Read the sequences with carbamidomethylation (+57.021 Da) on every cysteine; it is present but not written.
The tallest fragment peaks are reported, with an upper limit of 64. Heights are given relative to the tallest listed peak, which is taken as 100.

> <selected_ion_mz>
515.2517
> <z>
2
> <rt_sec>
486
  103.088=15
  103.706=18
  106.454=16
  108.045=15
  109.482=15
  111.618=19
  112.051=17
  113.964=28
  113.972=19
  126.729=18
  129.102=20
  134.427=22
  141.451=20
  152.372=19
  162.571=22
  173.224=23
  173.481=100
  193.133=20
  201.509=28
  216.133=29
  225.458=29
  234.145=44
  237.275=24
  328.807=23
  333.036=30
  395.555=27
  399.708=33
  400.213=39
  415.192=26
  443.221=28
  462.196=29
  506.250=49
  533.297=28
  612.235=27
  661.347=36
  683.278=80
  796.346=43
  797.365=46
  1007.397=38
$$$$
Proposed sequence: SGSHQDAISK [0.99]
Modified residues: none
Precursor mass error: +0.2 ppm
Share of listed intensity explained: 36%
Bond coverage: 7 of 9
Taxon: Schizosaccharomyces japonicus
Order not shown by the fragments: S1-G2, S9-K10
Ion assignments: 683.278 (b7) | 506.250 (parent-H2O++) | 234.145 (y2) | 796.346 (b8) | 661.347 (y6) | 399.708 (y7++) | 216.133 (y2-H2O) | 533.297 (y5) | 443.221 (y8++) | 612.235 (b6) | 129.102 (y1-H2O)

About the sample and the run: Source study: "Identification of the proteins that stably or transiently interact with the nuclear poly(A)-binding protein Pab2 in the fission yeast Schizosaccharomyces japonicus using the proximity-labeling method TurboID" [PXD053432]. The sample originates from Schizosaccharomyces japonicus. Conditions of this sample: material: vegetative cells; genotype: parental strain (untagged); treatment: no bait (parental control); extract: streptavidin enrichment of biotinylated proteins. The digesting enzyme was trypsin. The instrument was Orbitrap Fusion, and the fragmentation method was HCD.